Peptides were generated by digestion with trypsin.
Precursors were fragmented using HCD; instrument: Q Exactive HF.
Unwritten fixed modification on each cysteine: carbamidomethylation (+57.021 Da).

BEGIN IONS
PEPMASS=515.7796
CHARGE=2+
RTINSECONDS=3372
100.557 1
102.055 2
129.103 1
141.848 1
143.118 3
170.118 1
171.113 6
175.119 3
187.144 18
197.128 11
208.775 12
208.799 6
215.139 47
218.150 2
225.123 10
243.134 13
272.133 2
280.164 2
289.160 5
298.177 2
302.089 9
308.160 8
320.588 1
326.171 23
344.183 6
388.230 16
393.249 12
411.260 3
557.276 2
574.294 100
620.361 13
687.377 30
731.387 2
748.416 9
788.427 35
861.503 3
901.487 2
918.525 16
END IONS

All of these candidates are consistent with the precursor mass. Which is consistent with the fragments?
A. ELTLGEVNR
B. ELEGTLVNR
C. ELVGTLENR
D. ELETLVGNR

ELTLGEVNR, listed as A. b and y ions matched: 8 for A, 5 for B, 4 for C and 4 for D.

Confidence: 99%
Fragment matches: 102.055 a1 | 175.119 y1 | 215.139 a2 | 225.123 b2-H2O | 243.134 b2 | 272.133 y2-NH3 | 289.160 y2 | 326.171 b3-H2O | 344.183 b3 | 388.230 y3 | 574.294 y5 | 687.377 y6 | 788.427 y7
Likely co-fragmented peptide: IGLQTTSLAK (2+, m/z 516.31): 171.113 b2 | 218.150 y2 | 620.361 y6 | 748.416 y7 | 861.503 y8 | 918.525 y9